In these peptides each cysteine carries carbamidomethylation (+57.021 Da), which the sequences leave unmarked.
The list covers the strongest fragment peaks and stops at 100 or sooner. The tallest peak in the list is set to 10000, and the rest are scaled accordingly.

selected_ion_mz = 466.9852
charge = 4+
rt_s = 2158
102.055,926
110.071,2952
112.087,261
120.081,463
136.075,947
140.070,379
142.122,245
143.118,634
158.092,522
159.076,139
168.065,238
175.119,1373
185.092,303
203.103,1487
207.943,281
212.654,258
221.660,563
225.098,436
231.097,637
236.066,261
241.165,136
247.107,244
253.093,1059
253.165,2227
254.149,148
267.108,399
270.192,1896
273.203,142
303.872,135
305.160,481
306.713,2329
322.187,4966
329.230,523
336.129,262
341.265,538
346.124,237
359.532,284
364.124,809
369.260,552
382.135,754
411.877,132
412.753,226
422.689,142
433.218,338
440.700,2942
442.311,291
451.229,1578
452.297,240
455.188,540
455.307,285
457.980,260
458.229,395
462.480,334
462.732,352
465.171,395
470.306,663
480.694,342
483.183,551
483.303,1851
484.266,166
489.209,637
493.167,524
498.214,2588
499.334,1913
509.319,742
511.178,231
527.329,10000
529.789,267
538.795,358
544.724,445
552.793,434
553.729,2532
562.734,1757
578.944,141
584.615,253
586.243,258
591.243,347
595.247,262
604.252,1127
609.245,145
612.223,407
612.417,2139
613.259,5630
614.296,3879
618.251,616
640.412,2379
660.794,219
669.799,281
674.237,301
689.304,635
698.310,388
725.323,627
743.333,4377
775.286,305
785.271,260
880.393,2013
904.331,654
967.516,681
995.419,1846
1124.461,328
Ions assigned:
mz,ion
527.329,b5
613.259,y9++
322.187,y2
743.333,y5
614.296,y4
110.071,immonium H
440.700,y6++
498.214,y7++
553.729,y8-H2O++
640.412,b6
253.165,b2-NH3
612.417,a6
880.393,y6
499.334,a5
270.192,b2
995.419,y7
562.734,y8++
451.229,y3
203.103,internal-TE-CO
175.119,y1
604.252,y9-H2O++
253.093,internal-DH
136.075,immonium Y
102.055,immonium E
364.124,internal-EDH-H2O
382.135,internal-EDH
509.319,b5-H2O
967.516,b9-H2O
470.306,b4
231.097,internal-TE
489.209,y7-H2O++
689.304,y11-H2O++
725.323,y5-H2O
369.260,b3
483.183,internal-TEDH
341.265,a3
158.092,y1-NH3
305.160,y2-NH3
120.081,immonium F
225.098,internal-DH-CO
552.793,b10-H2O++
267.108,internal-HE
698.310,y11++
462.732,precursor-NH3++++
433.218,y3-H2O
462.480,precursor-H2O++++
1124.461,y8
442.311,a4
669.799,y10++
112.087,immonium R-NH3
584.615,y14+++
452.297,b4-H2O
346.124,internal-TED
511.178,internal-EDHE
660.794,y10-H2O++
484.266,b9-H2O++
159.076,internal-TG
Matches:
1) LRVTGLTEDHEYEFR, probability 99%
Calculated mass: 1863.9115 Da | Precursor error: +0.1 ppm | Matched intensity: 82% | Bond coverage: 14 of 14 | From protein: Titin (TTN, Q8WZ42) | Residues: 24805-24819 | Precursor neutral mass: 1863.912 Da

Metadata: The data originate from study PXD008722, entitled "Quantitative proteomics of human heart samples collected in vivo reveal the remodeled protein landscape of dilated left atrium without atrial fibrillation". The sample was taken from Homo sapiens. Sample conditions: material: right atrium biopsy; clinical group: mitral valve regurgitation; fraction: 11. The peptides come from proteins digested with trypsin. MS/MS on Q Exactive, fragmentation by HCD.